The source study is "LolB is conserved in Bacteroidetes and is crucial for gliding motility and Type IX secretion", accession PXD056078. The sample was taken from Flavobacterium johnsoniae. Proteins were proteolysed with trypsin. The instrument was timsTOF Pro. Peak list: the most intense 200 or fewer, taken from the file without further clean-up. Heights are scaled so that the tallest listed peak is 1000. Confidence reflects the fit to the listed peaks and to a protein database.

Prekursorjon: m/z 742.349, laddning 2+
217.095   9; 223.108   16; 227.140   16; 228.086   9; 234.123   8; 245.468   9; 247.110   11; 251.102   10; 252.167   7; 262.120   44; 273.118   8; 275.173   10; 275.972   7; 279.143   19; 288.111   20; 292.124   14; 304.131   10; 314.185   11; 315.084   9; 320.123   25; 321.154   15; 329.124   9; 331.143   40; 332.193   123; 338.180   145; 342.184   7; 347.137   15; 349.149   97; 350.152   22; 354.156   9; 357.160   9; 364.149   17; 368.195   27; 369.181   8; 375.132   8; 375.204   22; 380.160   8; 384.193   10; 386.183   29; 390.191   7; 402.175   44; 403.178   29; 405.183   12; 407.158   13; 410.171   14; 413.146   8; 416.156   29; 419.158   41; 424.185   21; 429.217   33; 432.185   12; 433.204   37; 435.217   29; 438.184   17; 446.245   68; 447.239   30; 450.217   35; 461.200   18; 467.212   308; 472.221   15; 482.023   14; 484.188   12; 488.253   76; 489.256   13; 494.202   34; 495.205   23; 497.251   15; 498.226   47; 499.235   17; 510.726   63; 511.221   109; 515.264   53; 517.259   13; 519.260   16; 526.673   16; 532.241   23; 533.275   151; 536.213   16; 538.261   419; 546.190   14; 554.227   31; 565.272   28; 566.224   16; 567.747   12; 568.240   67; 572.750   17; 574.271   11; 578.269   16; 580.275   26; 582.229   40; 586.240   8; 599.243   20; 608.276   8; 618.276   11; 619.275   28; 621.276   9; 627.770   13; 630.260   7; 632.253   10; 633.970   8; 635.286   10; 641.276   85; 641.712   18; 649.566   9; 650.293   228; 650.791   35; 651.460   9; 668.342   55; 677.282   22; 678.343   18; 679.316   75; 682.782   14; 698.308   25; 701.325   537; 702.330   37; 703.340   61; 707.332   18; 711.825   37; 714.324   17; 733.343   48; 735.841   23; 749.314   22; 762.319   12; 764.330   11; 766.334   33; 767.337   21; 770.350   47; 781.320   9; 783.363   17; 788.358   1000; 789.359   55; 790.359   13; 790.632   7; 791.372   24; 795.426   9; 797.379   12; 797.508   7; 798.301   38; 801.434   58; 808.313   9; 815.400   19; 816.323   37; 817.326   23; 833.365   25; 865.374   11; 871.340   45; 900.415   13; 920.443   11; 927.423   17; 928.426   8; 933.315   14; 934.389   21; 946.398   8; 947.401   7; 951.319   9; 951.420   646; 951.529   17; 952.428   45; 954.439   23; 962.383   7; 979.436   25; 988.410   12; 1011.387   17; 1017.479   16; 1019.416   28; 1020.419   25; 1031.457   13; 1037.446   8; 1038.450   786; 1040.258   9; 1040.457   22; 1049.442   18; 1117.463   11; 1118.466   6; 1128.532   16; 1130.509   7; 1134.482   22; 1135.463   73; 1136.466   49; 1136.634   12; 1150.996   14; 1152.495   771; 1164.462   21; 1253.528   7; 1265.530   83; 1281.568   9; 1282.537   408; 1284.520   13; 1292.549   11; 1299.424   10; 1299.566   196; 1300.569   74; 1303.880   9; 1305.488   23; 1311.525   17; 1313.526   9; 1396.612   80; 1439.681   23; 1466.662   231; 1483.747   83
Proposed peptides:
1. ALFNSYSYAEYR: 0.99
Modified residues: none
Formula: C69H94N16O21
Explained intensity: 70%
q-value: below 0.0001
Taxon: Flavobacterium johnsoniae
Precursor neutral mass: 1482.683 Da
Order not shown by the fragments: A1-L2, Y11-R12
Peak annotations:
y6: 788.358
y8: 1038.450
y9: 1152.495
y7: 951.420
y5: 701.325
y4: 538.261
y10-17: 1282.537
y7-18^2+: 467.212
y10^2+: 650.293
y10: 1299.566
b5: 533.275
y2: 338.180
b3: 332.193
y8-17^2+: 511.221
internal FNS: 349.149
y10-18^2+: 641.276
b6-17: 679.316
y10 isotope: 1300.569
y9-17: 1135.463
b4: 446.245
y9-17^2+: 568.240
y8-18^2+: 510.726
y6 isotope: 789.359
b5-18: 515.264
y9-17 isotope: 1136.466
prec-18^2+: 733.343
y6-18: 770.350
y7 isotope: 952.428
internal FN: 262.120
y5 isotope: 702.330
y10^2+ isotope: 650.791
b4-17: 429.217
b7-17: 766.334
y11-17^2+: 698.308
y9-18: 1134.482
internal LFN: 375.204
internal FNS isotope: 350.152
b7-17 isotope: 767.337
y7-17: 934.389
internal YAE: 364.149
b7: 783.363
internal SY-28: 223.108
b9: 1017.479
y2-17: 321.154
y6 2nd isotope: 790.359
y9-18^2+: 567.747
b3-18: 314.185
b11-17: 1292.549
internal SY: 251.102
y10-18: 1281.568
internal FN-28: 234.123